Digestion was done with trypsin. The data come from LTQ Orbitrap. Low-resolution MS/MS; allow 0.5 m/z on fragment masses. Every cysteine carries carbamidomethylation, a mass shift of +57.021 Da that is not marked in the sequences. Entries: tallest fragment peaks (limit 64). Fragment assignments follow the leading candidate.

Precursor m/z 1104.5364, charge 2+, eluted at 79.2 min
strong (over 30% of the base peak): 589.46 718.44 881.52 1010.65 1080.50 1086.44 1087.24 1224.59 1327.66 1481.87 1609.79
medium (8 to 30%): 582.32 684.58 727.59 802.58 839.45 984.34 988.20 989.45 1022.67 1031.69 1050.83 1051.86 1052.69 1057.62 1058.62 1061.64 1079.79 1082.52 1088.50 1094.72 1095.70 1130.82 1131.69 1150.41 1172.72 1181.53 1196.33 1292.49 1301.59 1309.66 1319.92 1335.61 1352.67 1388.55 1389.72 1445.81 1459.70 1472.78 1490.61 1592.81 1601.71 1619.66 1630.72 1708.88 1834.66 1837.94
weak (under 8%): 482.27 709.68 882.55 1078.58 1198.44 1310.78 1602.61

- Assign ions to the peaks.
  b4-H2O 482.27 | b5-NH3 582.32 | y5 589.46 | y6 718.44 | b7-NH3 839.45 | y7 881.52 | y7 M+1 882.55 | y16 2+ or b8 984.34 | y8 1010.65 | parent-H2O 2+ 1095.70 | b10-NH3 1181.53 | b10 1198.44 | y10 1224.59 | b11-H2O 1309.66 | b11 1327.66 | y11 1352.67 | b12-H2O 1472.78 | y12 1481.87 | b12 1490.61 | y13-NH3 1592.81 | b13-H2O 1601.71 | b13-H2O M+1 1602.61 | y13 1609.79 | b13 1619.66 | y14 1708.88 | y15 1837.94

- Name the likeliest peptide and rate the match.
  QLEEVQEQLTEYESQNLK
How sure: firm
Not ruled out: none